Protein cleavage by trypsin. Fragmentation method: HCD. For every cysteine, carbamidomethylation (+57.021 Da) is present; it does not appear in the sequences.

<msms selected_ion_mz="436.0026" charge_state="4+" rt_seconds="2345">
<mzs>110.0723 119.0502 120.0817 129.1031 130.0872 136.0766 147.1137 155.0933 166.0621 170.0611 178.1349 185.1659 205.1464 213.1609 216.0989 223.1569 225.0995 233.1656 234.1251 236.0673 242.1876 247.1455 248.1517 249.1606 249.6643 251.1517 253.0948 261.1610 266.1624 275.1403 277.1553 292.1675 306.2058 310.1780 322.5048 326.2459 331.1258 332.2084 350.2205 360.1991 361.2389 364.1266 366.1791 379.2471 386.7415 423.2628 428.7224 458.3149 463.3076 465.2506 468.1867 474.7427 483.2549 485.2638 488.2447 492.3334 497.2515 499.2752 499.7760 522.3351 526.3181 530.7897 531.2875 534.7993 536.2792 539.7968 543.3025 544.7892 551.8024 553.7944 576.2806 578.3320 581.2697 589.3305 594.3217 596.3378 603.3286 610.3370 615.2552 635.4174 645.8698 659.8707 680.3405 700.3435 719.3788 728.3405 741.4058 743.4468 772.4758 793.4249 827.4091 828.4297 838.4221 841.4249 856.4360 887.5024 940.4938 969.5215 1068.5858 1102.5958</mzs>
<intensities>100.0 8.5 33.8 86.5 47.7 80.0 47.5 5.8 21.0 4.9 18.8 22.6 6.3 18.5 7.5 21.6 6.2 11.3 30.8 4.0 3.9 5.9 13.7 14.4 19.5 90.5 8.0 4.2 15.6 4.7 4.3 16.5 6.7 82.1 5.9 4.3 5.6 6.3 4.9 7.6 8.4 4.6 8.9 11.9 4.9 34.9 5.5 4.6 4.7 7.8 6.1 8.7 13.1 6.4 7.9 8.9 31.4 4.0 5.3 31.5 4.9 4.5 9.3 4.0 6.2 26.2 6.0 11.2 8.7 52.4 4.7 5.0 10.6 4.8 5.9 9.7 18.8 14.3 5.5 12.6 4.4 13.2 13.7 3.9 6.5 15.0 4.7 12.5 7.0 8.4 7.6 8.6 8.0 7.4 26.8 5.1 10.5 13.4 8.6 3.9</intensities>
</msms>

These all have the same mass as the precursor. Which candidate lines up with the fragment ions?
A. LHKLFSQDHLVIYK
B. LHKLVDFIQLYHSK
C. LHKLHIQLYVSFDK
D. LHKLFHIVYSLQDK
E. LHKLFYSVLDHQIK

A

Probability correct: 0.99
Labelled peaks: 110.0723 is H immonium | 120.0817 is F immonium | 129.1031 is y1-H2O | 130.0872 is y1-NH3 | 136.0766 is Y immonium | 147.1137 is y1 | 185.1659 is LV-CO internal | 213.1609 is LV internal | 216.0989 is SQ internal | 223.1569 is a2 | 225.0995 is DH-CO internal | 233.1656 is LF-CO internal | 242.1876 is KL internal | 249.1606 is IY-CO internal | 251.1517 is b2 | 253.0948 is DH internal | 261.1610 is LF internal | 266.1624 is HK internal | 277.1553 is IY internal | 292.1675 is y2-H2O | 310.1780 is y2 | 326.2459 is LVI internal | 331.1258 is SQD internal | 350.2205 is HLV internal | 361.2389 is b3-H2O | 366.1791 is DHL internal | 379.2471 is b3 | 386.7415 is y6++ | 423.2628 is y3 | 463.3076 is HLVI internal | 465.2506 is DHLV internal | 468.1867 is SQDH internal | 485.2638 is b8++ | 492.3334 is b4 | 499.2752 is y8-H2O++ | 499.7760 is y8-NH3++ | 522.3351 is y4 | 526.3181 is HKLF internal | 543.3025 is y13+++ | 544.7892 is b9-H2O++ | 551.8024 is y9++ | 553.7944 is b9++ | 610.3370 is b10++ | 635.4174 is y5 | 659.8707 is b11++ | 772.4758 is y6 | 887.5024 is y7 | 969.5215 is b8 | 1102.5958 is y9